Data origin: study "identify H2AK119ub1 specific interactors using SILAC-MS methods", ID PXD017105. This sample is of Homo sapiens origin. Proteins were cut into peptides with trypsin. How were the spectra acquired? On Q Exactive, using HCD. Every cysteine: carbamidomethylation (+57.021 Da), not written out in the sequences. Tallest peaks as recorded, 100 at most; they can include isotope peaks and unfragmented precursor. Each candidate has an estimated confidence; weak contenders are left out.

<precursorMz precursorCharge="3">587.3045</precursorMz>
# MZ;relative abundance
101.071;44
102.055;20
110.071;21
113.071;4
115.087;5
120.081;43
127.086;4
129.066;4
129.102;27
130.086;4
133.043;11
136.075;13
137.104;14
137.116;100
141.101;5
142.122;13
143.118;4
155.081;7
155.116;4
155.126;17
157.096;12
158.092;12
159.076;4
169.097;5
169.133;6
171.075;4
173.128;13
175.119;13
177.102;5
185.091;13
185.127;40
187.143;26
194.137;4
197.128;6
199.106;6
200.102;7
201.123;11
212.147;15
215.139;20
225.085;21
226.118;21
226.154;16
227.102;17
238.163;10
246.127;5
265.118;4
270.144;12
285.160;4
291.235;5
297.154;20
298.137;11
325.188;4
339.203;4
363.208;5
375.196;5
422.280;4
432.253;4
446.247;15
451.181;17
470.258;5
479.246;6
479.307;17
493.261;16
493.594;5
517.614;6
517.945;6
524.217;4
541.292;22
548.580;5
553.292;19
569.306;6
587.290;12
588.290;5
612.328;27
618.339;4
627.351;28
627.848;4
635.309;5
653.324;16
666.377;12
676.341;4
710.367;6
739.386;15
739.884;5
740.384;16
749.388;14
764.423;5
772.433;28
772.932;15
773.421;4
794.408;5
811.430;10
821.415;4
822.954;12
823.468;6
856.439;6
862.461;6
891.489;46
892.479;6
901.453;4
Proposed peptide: SPAGPAATPAQAQAASTPR(+10)
How sure: high, 99%
Modified residues: a heavy SILAC label on R19
Elemental formula: C67[13C]6H120N20[15N]4O26
Calculated mass: 1758.8888 Da
Mass error: +1.6 ppm
Matched intensity: 18%
Protein match: Treacle protein (TCOF1, Q13428)
Residues: 967-985
Species: Homo sapiens
Explained peaks: 101.071 Q immonium, 157.096 a2, 185.091 b2, 185.127 y1, 470.258 y4, 541.292 y5, 612.328 y6, 635.309 b8-H2O, 653.324 b8, 740.384 y7, 794.408 y8-NH3, 811.430 y8, 821.415 b10